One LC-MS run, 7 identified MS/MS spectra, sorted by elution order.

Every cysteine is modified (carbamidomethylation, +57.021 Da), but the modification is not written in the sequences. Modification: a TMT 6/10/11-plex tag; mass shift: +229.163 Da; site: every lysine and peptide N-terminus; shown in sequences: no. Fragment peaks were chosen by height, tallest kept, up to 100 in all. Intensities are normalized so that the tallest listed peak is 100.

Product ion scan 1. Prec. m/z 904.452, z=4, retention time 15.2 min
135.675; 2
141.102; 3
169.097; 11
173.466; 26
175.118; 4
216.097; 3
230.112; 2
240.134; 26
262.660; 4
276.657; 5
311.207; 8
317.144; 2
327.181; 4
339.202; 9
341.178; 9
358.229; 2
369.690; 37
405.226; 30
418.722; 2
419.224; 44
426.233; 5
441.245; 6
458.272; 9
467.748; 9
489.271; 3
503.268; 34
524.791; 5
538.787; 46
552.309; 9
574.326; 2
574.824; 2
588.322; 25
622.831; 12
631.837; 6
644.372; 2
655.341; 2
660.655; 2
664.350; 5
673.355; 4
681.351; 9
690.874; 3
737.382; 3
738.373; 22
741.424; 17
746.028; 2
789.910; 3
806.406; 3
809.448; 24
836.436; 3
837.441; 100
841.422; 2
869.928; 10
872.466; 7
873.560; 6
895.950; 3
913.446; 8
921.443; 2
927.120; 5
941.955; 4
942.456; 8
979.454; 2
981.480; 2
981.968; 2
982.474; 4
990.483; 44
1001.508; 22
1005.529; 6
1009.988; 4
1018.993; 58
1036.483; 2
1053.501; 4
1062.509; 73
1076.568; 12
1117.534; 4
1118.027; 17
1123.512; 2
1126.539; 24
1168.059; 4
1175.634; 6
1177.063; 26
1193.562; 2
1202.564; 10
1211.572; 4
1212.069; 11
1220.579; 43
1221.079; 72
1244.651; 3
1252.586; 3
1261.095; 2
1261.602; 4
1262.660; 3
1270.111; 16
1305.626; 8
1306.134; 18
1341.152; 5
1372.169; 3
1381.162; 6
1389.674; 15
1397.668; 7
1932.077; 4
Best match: QGHEGVPAAVSTQSGPGSGAGRPSPDEMPSVPVSR
Confidence: very strong
Alternative assignments: none in contention
Modifications: only the fixed ones
Monoisotopic mass: 3613.7746 Da
Peak labels: 141.102 internal PA-CO | 169.097 internal PA | 175.118 y1 | 216.097 internal QS | 230.112 internal TQ | 240.134 internal PAA | 276.657 b3++ | 317.144 internal STQ | 339.202 internal VPAA | 341.178 b4++ | 358.229 b1 | 369.690 b5++ | 419.224 b6++ | 426.233 internal PAAVS | 441.245 y4-NH3 | 458.272 y4 | 467.748 b7++ | 503.268 b8++ | 538.787 b9++ | 552.309 b3 | 588.322 b10++ | 622.831 b11-H2O++ | 631.837 b11++ | 644.372 y6 | 660.655 y20+++ | 673.355 b12-H2O++ | 681.351 b4 | 737.382 b13-H2O++ | 738.373 b5 | 741.424 y7 | 789.910 b14++ | 809.448 a6 | 837.441 b6 | 841.422 y16++ | 869.928 y17++ | 872.466 y8 | 913.446 y18++ | 941.955 y19++ | 942.456 y19++ iso1 | 981.480 y20-H2O++ | 981.968 y20-NH3++ | 982.474 y20-NH3++ iso1 | 990.483 y20++ | 1001.508 y9 | 1005.529 b8 | 1009.988 y21-H2O++ | 1018.993 y21++ | 1053.501 y22-H2O++ | 1062.509 y22++ | 1076.568 b9 | 1117.534 y23-H2O++ | 1118.027 y23-NH3++ | 1126.539 y23++ | 1168.059 y24-H2O++ | 1175.634 b10 | 1177.063 y24++ | 1211.572 y25-H2O++ | 1212.069 y25-NH3++ | 1220.579 y25++ | 1221.079 y25++ iso1 | 1244.651 b11-H2O | 1261.602 y26-NH3++ | 1262.660 b11 | 1270.111 y26++ | 1305.626 y27++ | 1306.134 y27++ iso1 | 1341.152 y28++ | 1372.169 b27++ | 1381.162 y29-NH3++ | 1389.674 y29++ | 1397.668 y13

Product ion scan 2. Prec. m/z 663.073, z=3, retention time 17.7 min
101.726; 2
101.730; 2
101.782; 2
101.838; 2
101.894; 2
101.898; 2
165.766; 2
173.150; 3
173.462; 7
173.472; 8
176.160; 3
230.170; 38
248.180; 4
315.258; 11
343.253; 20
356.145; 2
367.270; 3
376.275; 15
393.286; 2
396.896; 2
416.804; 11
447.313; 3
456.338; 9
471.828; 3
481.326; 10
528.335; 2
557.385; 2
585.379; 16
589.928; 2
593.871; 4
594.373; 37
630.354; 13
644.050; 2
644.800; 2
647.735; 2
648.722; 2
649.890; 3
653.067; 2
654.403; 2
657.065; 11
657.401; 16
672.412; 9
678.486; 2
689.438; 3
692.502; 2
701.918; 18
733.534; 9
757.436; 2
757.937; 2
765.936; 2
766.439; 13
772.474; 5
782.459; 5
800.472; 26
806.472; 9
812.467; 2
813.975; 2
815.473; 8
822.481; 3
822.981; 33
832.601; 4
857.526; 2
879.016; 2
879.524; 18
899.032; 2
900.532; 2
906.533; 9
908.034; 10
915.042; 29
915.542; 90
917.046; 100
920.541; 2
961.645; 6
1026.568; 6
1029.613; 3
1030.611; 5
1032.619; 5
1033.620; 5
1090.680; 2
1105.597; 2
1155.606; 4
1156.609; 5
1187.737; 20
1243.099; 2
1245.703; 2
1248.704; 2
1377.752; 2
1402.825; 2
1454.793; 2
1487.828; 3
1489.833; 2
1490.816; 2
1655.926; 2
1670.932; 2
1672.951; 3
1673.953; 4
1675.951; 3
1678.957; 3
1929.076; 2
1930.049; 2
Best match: ILESQPEEVKK
Confidence: very strong
Alternative assignments: none in contention
Modifications: only the fixed ones
Monoisotopic mass: 1986.1970 Da
Peak labels: 230.170 tag ion | 315.258 a1 | 343.253 b1 | 356.145 internal PEE | 367.270 y2++ | 376.275 y1 | 416.804 y3++ | 456.338 b2 | 481.326 y4++ | 557.385 a3 | 585.379 b3 | 594.373 y6++ | 649.890 y7-NH3++ | 654.403 b4-H2O | 657.065 precursor-H2O+++ | 657.401 precursor-NH3+++ | 672.412 b4 | 701.918 y8++ | 733.534 y2 | 757.436 y9-H2O++ | 757.937 y9-H2O++ iso1 | 766.439 y9++ | 772.474 a5 | 782.459 b5-H2O | 800.472 b5 | 806.472 b10++ | 812.467 internal PEEVK | 813.975 y10-H2O++ | 822.981 y10++ | 832.601 y3 | 961.645 y4 | 1026.568 b7 | 1090.680 y5 | 1155.606 b8 | 1156.609 b8 iso1 | 1187.737 y6 | 1402.825 y8

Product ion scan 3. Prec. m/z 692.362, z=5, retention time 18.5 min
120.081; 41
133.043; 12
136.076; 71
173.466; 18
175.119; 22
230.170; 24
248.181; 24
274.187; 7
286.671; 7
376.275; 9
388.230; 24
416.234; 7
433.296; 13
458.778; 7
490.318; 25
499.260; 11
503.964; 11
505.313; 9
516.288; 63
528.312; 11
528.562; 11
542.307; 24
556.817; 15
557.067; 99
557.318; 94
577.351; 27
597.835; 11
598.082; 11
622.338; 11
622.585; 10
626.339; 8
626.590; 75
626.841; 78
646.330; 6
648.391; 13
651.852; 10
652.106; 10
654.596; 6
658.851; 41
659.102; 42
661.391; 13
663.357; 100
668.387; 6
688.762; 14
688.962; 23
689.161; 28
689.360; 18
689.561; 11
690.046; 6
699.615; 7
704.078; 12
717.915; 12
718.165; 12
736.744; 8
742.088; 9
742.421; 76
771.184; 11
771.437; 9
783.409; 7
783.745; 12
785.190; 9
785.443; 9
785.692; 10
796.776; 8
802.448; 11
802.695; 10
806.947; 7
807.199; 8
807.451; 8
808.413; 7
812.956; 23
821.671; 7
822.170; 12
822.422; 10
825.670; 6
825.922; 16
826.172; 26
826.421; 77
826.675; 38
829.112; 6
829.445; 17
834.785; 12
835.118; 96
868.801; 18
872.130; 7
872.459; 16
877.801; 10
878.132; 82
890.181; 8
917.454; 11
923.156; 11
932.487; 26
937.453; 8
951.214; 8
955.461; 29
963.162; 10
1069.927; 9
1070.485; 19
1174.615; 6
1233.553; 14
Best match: ADRPKPVSAEDKQDYDEYFQNVR
Confidence: very strong
Alternative assignments: none in contention
Modifications: only the fixed ones
Monoisotopic mass: 3456.7882 Da
Peak labels: 120.081 immonium F | 136.076 immonium Y | 175.119 y1 | 230.170 tag ion | 274.187 y2 | 286.671 b3++ | 388.230 y3 | 416.234 b2 | 499.260 y4-NH3 | 503.964 b10+++ | 505.313 b5-NH3++ | 516.288 y4 | 542.307 b11+++ | 646.330 y5-NH3 | 661.391 b12+++ | 663.357 y5 | 688.762 precursor-H2O^5 | 688.962 precursor-NH3^5 | 689.161 precursor-NH3^5 iso1 | 689.360 precursor-NH3^5 iso2 | 689.561 precursor-NH3^5 iso3 | 704.078 b13+++ | 742.421 b14+++ | 796.776 b15+++ | 812.956 b11++ | 826.421 y6 | 835.118 b16+++ | 878.132 b17+++ | 917.454 y12++ | 932.487 b18+++ | 937.453 y7-H2O | 955.461 y7 | 1070.485 y8 | 1233.553 y9

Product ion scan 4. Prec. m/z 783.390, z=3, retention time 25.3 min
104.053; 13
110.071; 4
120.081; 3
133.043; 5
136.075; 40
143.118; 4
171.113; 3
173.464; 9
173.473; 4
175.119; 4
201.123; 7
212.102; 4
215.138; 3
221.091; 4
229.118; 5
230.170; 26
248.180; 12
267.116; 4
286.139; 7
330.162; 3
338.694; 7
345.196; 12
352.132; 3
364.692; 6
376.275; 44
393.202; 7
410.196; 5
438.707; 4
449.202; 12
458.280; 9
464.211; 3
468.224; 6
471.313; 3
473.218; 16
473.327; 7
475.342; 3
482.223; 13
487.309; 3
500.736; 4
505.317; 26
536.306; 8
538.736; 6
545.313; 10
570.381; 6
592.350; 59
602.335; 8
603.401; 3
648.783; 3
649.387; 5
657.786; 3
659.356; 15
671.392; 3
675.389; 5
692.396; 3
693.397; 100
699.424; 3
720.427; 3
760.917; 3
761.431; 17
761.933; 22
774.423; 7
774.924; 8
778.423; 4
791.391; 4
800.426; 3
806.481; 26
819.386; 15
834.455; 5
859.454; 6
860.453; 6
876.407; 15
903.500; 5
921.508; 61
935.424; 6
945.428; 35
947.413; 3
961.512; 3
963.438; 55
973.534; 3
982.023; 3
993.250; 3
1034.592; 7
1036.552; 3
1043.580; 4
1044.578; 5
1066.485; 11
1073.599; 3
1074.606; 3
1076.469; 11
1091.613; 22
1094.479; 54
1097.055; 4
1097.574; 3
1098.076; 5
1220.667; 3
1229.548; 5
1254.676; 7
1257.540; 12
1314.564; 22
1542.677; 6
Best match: DISGGCGSMYGIDITSEK
Confidence: very strong
Alternative assignments: none in contention
Modifications: only the fixed ones
Monoisotopic mass: 2347.1441 Da
Peak labels: 104.053 immonium M | 133.043 immonium C(cam) | 136.075 immonium Y | 143.118 internal GI-CO | 171.113 internal GI | 201.123 internal IS | 215.138 internal IT | 221.091 internal YG | 229.118 internal ID | 230.170 tag ion | 286.139 internal GID | 345.196 b1 | 352.132 internal MYG | 376.275 y1 | 449.202 internal YGID | 458.280 b2 | 487.309 y2-H2O | 505.317 y2 | 545.313 b3 | 592.350 y3 | 602.335 b4 | 659.356 b5 | 675.389 y4-H2O | 693.397 y4 | 791.391 a6 | 806.481 y5 | 819.386 b6 | 876.407 b7 | 903.500 y6-H2O | 921.508 y6 | 945.428 b8-H2O | 963.438 b8 | 1034.592 y7 | 1066.485 a9 | 1073.599 y8-H2O | 1074.606 y8-H2O iso1 | 1076.469 b9-H2O | 1091.613 y8 | 1094.479 b9 | 1229.548 a10 | 1254.676 y9 | 1257.540 b10 | 1314.564 b11 | 1542.677 b13

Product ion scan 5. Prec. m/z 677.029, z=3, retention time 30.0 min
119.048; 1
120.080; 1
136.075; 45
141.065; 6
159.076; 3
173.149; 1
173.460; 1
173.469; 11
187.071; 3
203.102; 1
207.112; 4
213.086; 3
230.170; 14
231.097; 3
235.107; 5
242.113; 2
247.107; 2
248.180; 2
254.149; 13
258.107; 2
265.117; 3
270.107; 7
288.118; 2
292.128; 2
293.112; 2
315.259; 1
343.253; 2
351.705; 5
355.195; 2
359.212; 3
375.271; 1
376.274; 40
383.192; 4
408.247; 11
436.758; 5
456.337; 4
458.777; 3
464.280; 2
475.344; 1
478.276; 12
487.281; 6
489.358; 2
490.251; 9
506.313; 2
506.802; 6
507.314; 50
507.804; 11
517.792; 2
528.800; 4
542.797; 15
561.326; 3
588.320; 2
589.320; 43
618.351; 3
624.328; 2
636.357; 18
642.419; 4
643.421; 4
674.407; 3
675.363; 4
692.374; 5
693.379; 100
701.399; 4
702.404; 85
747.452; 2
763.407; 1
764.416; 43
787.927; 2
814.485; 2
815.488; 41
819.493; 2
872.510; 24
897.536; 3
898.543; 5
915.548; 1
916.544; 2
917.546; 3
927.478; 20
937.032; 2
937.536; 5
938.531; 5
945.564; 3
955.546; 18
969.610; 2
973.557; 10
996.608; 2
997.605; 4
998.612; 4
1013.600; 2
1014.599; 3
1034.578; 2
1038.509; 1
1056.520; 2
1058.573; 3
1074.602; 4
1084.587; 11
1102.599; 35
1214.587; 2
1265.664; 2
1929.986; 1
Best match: EMVILGTEYAGEMK
Confidence: very strong
Alternative assignments: none in contention
Modifications: only the fixed ones
Monoisotopic mass: 2028.0677 Da
Peak labels: 136.075 immonium Y | 141.065 internal GT-H2O | 159.076 internal GT | 187.071 internal GE | 203.102 internal TE-CO | 207.112 internal YA-CO | 213.086 internal TE-H2O | 230.170 tag ion | 231.097 internal TE | 235.107 internal YA | 258.107 internal AGE | 265.117 internal EY-CO | 270.107 internal GTE-H2O | 288.118 internal GTE | 292.128 internal YAG | 293.112 internal EY | 359.212 b1 | 376.274 y1 | 490.251 b2 | 507.314 y2 | 561.326 a3 | 589.320 b3 | 618.351 y3-H2O | 636.357 y3 | 674.407 a4 | 675.363 y4-H2O | 693.379 y4 | 702.404 b4 | 764.416 y5 | 815.488 b5 | 872.510 b6 | 927.478 y6 | 945.564 a7 | 955.546 b7-H2O | 973.557 b7 | 1038.509 y7-H2O | 1056.520 y7 | 1074.602 a8 | 1084.587 b8-H2O | 1102.599 b8 | 1214.587 y9 | 1265.664 b9

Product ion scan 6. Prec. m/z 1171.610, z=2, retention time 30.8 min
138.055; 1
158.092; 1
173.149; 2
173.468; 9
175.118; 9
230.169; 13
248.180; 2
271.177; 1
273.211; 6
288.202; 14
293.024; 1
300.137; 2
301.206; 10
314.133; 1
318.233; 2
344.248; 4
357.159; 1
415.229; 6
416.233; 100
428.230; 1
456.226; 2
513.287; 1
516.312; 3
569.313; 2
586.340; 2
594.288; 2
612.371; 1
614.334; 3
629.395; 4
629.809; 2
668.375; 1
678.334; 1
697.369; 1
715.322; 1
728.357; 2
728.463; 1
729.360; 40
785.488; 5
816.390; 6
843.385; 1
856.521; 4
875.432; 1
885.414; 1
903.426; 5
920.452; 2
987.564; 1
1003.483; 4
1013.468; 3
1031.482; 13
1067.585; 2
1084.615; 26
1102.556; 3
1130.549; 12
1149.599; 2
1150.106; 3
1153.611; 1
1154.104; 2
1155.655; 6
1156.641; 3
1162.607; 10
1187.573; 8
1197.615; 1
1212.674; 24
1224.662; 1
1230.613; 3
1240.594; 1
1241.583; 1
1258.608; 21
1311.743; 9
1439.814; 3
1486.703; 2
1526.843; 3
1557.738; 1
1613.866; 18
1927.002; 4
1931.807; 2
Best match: ADPTDSSQVGAPMAGVLVELR
Confidence: very strong
Alternative assignments: none in contention
Modifications: only the fixed ones
Monoisotopic mass: 2341.2151 Da
Peak labels: 158.092 y1-NH3 | 175.118 y1 | 230.169 tag ion | 271.177 y2-NH3 | 273.211 a1 | 288.202 y2 | 300.137 internal APM | 301.206 b1 | 314.133 internal DPT | 357.159 internal GAPM | 416.233 b2 | 456.226 internal PMAGV | 513.287 b3 | 516.312 y4 | 569.313 internal PMAGVL | 586.340 a4 | 612.371 y5-NH3 | 614.334 b4 | 629.395 y5 | 728.463 y6 | 729.360 b5 | 785.488 y7 | 816.390 b6 | 856.521 y8 | 875.432 a7 | 885.414 b7-H2O | 903.426 b7 | 987.564 y9 | 1003.483 a8 | 1013.468 b8-H2O | 1031.482 b8 | 1067.585 y10-NH3 | 1084.615 y10 | 1102.556 a9 | 1130.549 b9 | 1155.655 y11 | 1162.607 precursor-H2O++ | 1187.573 b10 | 1212.674 y12 | 1230.613 a11 | 1240.594 b11-H2O | 1241.583 b11-NH3 | 1258.608 b11 | 1311.743 y13 | 1439.814 y14 | 1486.703 b13 | 1526.843 y15 | 1557.738 b14 | 1613.866 y16 | 1927.002 y19

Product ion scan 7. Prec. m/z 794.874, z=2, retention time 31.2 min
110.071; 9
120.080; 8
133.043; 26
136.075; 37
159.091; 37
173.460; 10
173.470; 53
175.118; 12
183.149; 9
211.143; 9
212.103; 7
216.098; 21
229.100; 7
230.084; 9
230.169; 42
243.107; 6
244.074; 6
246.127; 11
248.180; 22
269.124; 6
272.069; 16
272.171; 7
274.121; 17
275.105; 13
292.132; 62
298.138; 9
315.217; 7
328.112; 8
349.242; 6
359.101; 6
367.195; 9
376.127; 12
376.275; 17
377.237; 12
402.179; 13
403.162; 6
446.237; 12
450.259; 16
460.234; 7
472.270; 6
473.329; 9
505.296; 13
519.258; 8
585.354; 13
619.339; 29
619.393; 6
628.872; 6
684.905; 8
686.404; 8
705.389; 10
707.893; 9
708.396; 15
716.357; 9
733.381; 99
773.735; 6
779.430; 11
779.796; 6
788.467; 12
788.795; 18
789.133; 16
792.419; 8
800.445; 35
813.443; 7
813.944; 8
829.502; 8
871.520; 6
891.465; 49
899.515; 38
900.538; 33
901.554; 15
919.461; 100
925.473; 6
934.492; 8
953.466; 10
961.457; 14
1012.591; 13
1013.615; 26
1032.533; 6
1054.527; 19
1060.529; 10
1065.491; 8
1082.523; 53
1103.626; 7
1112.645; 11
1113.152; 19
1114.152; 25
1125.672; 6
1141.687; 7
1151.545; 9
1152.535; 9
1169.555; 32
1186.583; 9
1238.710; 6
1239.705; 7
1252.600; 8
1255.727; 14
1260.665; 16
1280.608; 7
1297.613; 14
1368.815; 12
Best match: FQNNWYSQCL
Confidence: very strong
Alternative assignments: none in contention
Modifications: only the fixed ones
Monoisotopic mass: 1587.7343 Da
Peak labels: 120.080 immonium F | 133.043 immonium C(cam) | 136.075 immonium Y | 159.091 immonium W | 230.169 tag ion | 274.121 y2-H2O | 292.132 y2 | 349.242 a1 | 376.127 internal SQC | 377.237 b1 | 402.179 y3-H2O | 403.162 y3-NH3 | 505.296 b2 | 619.339 b3 | 705.389 a4 | 716.357 b4-NH3 | 733.381 b4 | 891.465 a5 | 919.461 b5 | 1054.527 a6 | 1065.491 b6-NH3 | 1082.523 b6 | 1151.545 b7-H2O | 1152.535 b7-NH3 | 1169.555 b7 | 1297.613 b8
Probable co-eluting peptide: NQLTNVLLNQLAAEKPR, charge 3, m/z 794.14; its peaks: 175.118 y1 | 272.171 y2 | 472.270 b2 | 585.354 b3 | 686.404 b4 | 800.445 b5 | 829.502 y5 | 899.515 b6 | 900.538 y6 | 1012.591 b7 | 1141.687 y8 | 1255.727 y9 | 1368.815 y10

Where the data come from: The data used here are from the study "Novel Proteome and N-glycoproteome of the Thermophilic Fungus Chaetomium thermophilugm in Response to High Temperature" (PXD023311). Species of origin: Thermochaetoides thermophila. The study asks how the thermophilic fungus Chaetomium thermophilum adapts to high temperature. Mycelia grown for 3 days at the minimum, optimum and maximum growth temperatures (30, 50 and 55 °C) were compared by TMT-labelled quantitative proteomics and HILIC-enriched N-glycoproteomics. Recorded for this sample: strain: CGMCC 3.17990; material: mycelium; medium: CCM medium; time: 3 days growth; temperature: 30, 50 and 55 °C mixed in one TMT set; fraction: 15. The proteins had been digested by trypsin. Which instrument and fragmentation? Q Exactive Plus and HCD.